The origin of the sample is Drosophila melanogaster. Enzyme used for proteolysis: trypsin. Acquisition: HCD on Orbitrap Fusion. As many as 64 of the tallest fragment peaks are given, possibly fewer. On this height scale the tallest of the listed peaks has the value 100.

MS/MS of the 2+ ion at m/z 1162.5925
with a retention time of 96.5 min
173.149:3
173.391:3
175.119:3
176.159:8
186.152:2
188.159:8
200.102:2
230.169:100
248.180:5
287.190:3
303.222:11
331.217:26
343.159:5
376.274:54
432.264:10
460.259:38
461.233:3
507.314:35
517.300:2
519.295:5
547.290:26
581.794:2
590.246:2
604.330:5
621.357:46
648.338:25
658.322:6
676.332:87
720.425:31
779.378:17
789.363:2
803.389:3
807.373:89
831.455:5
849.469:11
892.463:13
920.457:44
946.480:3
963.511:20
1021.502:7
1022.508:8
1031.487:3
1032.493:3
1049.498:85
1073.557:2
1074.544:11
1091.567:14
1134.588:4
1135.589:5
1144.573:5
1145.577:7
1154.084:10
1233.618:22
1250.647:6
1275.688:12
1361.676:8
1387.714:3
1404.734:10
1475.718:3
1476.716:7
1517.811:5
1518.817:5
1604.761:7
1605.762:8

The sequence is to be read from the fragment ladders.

Precursor m/z 1162.5925, charge 2+, neutral mass 2323.170 Da.

Start at 19.018 (water plus a proton) and follow the y series from the C-terminus:
y1 376.274: +357.256 = K(+229.16)
y2 507.314: +131.040 = M
y3 621.357: +114.043 = N
y4 720.425: +99.068 = V
y5 849.469: +129.044 = E
y6 963.511: +114.042 = N
y7 1091.567: +128.056 = Q
y9 1275.688: +184.121 = a gap (could be A + L/I, in either order)
y10 1404.734: +129.046 = E
y11 1517.811: +113.077 = L/I
What is left from the last y ion to MH+: 806.37 = an open gap

b ions: N-terminus first, starting mass one proton (1.007):
b1 331.217: +330.210 = T with the terminal +229.16
b2 460.259: +129.042 = E
b3 547.290: +87.031 = S
b4 676.332: +129.042 = E
b5 807.373: +131.041 = M
b6 920.457: +113.084 = L/I
b7 1049.498: +129.041 = E
b9 1233.618: +184.120 = a gap (could be A + L/I, in either order)
b10 1361.676: +128.058 = Q
b11 1475.718: +114.042 = N
b12 1604.761: +129.043 = E

What the steps support is [TMT6plex]-TESEMLE<184.120>QNEVNMK[TMT6plex]; they leave the rest open. I and L are not distinguished.

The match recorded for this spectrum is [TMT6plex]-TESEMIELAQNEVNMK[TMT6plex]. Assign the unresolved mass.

LA accounts for the 184.120 gap (calc. 184.121).
The whole peptide comes to 2323.181 Da, against 2323.170 measured.

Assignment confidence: 0.99
Assigned peaks: [(200.102, "int AQ"), (230.169, "intact tag"), (303.222, "a1"), (331.217, "b1"), (343.159, "int NEV"), (376.274, "y1"), (432.264, "a2"), (460.259, "b2"), (507.314, "y2"), (519.295, "a3"), (547.290, "b3"), (604.330, "y3-NH3"), (621.357, "y3"), (648.338, "a4"), (658.322, "b4-H2O"), (676.332, "b4"), (720.425, "y4"), (779.378, "a5"), (789.363, "b5-H2O"), (807.373, "b5"), (831.455, "y5-H2O"), (849.469, "y5"), (892.463, "a6"), (920.457, "b6"), (946.480, "y6-NH3"), (963.511, "y6"), (1021.502, "a7"), (1022.508, "a7 iso1"), (1031.487, "b7-H2O"), (1032.493, "b7-H2O iso1"), (1049.498, "b7"), (1073.557, "y7-H2O"), (1074.544, "y7-NH3"), (1091.567, "y7"), (1144.573, "b8-H2O"), (1145.577, "y8-NH3"), (1154.084, "prec-NH3++"), (1233.618, "b9"), (1275.688, "y9"), (1361.676, "b10"), (1387.714, "y10-NH3"), (1404.734, "y10"), (1475.718, "b11"), (1517.811, "y11"), (1518.817, "y11 iso1"), (1604.761, "b12"), (1605.762, "b12 iso1")]